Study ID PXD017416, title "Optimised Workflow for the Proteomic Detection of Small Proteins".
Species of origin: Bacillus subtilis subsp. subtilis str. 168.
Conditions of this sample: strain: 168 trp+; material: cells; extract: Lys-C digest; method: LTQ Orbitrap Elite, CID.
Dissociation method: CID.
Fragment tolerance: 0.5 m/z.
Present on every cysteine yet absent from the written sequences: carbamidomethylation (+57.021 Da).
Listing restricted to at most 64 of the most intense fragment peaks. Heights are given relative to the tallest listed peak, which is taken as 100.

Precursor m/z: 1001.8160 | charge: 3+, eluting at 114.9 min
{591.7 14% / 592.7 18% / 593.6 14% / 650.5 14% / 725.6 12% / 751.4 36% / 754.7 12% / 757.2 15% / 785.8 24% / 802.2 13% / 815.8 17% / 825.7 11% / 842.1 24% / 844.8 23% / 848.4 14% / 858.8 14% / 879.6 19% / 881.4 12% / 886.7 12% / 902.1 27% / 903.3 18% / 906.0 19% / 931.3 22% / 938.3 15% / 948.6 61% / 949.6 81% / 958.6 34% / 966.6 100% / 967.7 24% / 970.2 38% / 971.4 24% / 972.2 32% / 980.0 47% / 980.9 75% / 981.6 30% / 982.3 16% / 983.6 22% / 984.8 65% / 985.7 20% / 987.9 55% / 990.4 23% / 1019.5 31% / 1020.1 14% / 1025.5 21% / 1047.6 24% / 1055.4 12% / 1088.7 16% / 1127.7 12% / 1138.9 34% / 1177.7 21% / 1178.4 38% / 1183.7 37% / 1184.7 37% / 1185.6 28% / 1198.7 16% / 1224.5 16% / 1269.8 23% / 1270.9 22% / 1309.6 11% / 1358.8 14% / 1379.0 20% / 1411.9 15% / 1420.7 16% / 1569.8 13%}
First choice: [+43.0058]-VESSSHQLNLMNEGLQQVSQTSSDITK
Conf.: medium
Next best: nothing close
Measured neutral mass: 3002.426 Da
Marked peaks: 966.6 = y9+, 970.2 = b17++, 751.4 = y7+, 1019.5 = b18++, 785.8 = b14++, 967.7 = y9+ 13C, 842.1 = b15++, 990.4 = y18++, 1269.8 = b11+, 1270.9 = b11+ 13C, 1177.7 = b21++, 1025.5 = b9+, 1379.0 = b25++, 906.0 = b16++, 879.6 = y8+, 757.2 = b13++, 650.5 = y6+, 1569.8 = b14+